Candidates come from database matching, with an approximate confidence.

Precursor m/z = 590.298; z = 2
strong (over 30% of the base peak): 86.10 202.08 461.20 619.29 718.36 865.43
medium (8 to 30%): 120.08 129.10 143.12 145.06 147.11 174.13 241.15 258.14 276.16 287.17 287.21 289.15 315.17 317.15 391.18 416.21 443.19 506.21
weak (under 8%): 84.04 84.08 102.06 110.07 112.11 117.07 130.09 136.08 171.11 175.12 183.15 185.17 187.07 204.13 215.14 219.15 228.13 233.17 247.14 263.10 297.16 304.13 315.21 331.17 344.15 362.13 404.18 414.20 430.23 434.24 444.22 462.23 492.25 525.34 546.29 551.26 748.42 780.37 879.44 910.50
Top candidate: SGGLFVIDDEK
Estimated confidence: 99%
PTMs: none
Formula: C52H82N12O19
Share of listed intensity explained: 68%
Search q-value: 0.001
From protein: YNCE-like beta-propeller domain-containing protein (NCAV_0415, A0A2K5APS5)
Organism: Candidatus Nitrosocaldus
Measured neutral mass: 1178.581 Da
Order not shown by the fragments: S1-G2
Ion assignments:
immonium L/I	86.10
y7	865.43
b3	202.08
y6	718.36
y5	619.29
a4	287.17
immonium F	120.08
y4	506.21
y2	276.16
y3	391.18
b4	315.17
b2	145.06
y1-H2O	129.10
internal-GL-CO	143.12
y2-H2O	258.14
y1	147.11
a5	434.24
internal-FV	247.14
internal-FV-CO	219.15
immonium E	102.06
immonium K-NH3	84.08
a2	117.07
internal-GGL	228.13
internal-GL	171.11
b5	462.23
b4-H2O	297.16
y1-NH3	130.09
internal-IDD	344.15
b5-H2O	444.22
immonium E-H2O	84.04

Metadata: organism=Candidatus Nitrosocaldus cavascurensis. Membranes isolated by ultracentrifugation, solubilized with DDM, separated on 3-12% blue-native PAGE; bands excised, reduced, alkylated, trypsin digested, StageTip desalted; nanoLC (UltiMate 3000) Q Exactive HF-X, HCD, label-free. Experimental condition: material: cell membrane fraction; medium: freshwater medium with 1 mM ammonium chloride and 1 mM pyruvate; setting: bioreactor batch culture at 68 °C, pH 7.0; extract: n-dodecyl-beta-D-maltoside solubilized membrane proteins, blue-native PAGE gel bands. The proteins underwent trypsin digestion. Where isotope peaks gave a fragment's charge, it was converted to its singly charged m/z.